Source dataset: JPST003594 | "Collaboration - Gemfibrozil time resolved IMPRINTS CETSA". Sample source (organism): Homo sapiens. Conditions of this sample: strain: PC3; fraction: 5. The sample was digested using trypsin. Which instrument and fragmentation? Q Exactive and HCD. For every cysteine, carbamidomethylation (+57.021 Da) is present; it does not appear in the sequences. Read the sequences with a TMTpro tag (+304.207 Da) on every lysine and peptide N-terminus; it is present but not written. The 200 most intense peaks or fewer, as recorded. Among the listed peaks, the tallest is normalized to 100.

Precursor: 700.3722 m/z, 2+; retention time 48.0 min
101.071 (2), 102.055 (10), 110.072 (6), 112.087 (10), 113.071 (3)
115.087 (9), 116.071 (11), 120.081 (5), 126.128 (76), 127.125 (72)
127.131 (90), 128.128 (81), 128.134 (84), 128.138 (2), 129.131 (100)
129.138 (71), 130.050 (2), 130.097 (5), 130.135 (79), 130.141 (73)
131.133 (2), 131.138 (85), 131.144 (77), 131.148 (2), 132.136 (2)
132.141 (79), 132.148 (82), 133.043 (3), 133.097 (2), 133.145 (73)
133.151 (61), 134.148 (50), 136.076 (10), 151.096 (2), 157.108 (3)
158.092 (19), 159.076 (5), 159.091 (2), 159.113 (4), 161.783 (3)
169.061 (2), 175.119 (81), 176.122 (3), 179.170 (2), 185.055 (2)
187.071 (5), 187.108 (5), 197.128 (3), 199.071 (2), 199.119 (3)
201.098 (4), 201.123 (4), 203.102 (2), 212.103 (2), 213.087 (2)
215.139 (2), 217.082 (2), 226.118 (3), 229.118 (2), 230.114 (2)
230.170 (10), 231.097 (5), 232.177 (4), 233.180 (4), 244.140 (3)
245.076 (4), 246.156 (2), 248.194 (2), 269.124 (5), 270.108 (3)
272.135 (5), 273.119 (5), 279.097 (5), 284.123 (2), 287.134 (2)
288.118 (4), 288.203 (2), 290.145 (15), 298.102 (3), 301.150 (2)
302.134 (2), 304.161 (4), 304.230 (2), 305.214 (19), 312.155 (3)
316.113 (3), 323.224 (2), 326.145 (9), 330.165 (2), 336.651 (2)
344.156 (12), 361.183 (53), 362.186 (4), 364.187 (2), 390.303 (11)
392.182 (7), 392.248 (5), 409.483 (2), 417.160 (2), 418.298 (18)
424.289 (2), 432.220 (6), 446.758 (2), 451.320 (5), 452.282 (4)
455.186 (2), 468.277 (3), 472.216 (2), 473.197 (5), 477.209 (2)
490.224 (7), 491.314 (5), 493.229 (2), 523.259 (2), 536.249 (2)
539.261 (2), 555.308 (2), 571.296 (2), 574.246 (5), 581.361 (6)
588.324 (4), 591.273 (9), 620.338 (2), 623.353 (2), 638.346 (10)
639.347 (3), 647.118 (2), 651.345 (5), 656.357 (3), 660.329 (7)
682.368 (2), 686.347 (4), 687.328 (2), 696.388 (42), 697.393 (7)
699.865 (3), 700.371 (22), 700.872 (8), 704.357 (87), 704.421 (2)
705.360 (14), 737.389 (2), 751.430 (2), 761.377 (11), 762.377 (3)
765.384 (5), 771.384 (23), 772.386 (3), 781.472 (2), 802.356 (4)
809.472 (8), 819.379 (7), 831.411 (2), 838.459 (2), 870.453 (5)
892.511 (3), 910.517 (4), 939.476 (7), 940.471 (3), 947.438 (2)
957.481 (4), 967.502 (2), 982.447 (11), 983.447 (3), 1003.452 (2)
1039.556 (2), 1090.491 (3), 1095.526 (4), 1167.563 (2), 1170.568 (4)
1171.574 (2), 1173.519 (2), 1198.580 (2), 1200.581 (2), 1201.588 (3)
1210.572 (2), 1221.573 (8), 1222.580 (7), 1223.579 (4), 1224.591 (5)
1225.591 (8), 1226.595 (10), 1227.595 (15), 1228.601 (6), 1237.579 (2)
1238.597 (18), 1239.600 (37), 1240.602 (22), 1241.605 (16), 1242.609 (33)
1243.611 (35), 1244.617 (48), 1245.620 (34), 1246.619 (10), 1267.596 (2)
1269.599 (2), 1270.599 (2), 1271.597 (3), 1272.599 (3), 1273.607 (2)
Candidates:
* LYDITEGER (99%)
Mods: only the fixed ones
Molecular formula: C55[13C]7H99N13[15N]2O21
Calculated mass: 1398.7315 Da
Error: -1.2 ppm
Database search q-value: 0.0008
Source protein: Thiamine pyrophosphokinase 1 (TPK1, Q9H3S4)
Taxon: Homo sapiens
What each peak is: y1+ +R at 175.12 | y2+ +E at 304.16 | y3+ +G at 361.18 | y4+ +E at 490.22 | y5+ +T at 591.27 | y6+ +I at 704.36 | y7+ +D at 819.38 | y8+ +Y at 982.45 | b1+ +L at 418.30 | b2+ +Y at 581.36 | b3+ +D at 696.39 | b4+ +I at 809.47 | b5+ +T at 910.52 | b6+ +E at 1039.56 | y1-H2O+ at 157.11 | y1-NH3+ at 158.09 | y2-NH3+ at 287.13 | y3-NH3+ at 344.16 | y4-H2O+ at 472.22 | y4-NH3+ at 473.20 | y5-NH3+ at 574.25 | y6-H2O+ at 686.35 | y6-NH3+ at 687.33 | y7-NH3+ at 802.36 | b5-H2O+ at 892.51 | a1+ at 390.30 | a4+ at 781.47 | prec++ at 700.37 | int(EG-CO) at 159.08 | int(EG-H2O) at 169.06 | int(EG) at 187.07 | int(IT-H2O) at 197.13 | int(DI-CO) at 201.12 | int(TE-CO) at 203.10 | int(TE-H2O) at 213.09 | int(IT) at 215.14 | int(DI) at 229.12 | int(TE) at 231.10 | int(TEG-H2O) at 270.11 | int(YD) at 279.10 | int(TEG) at 288.12 | int(EGE-H2O) at 298.10 | int(DIT-H2O) at 312.16 | int(EGE) at 316.11 | int(DIT) at 330.17 | int(YDI) at 392.18 | int(TEGE) at 417.16 | int(YDIT) at 493.23 | E immonium at 102.06 | R-NH3 immonium at 112.09 | Y immonium at 136.08 | whole tag at 305.21 | tag reporter at 126.13 | tag reporter at 127.13 | tag reporter at 127.13 | tag reporter at 128.13 | tag reporter at 128.13 | tag reporter at 128.14 | tag reporter at 129.13 | tag reporter at 129.14 | tag reporter at 130.14 | tag reporter at 130.14 | tag reporter at 131.13 | tag reporter at 131.14 | tag reporter at 131.14 | tag reporter at 131.15 | tag reporter at 132.14 | tag reporter at 132.14 | tag reporter at 132.15 | tag reporter at 133.15 | tag reporter at 133.15 | tag reporter at 134.15 | y1+ 13C at 176.12 | y3+ 13C at 362.19 | b3+ 13C at 697.39 | prec++ 13C at 700.87 | y6+ 13C at 705.36 | y8+ 13C at 983.45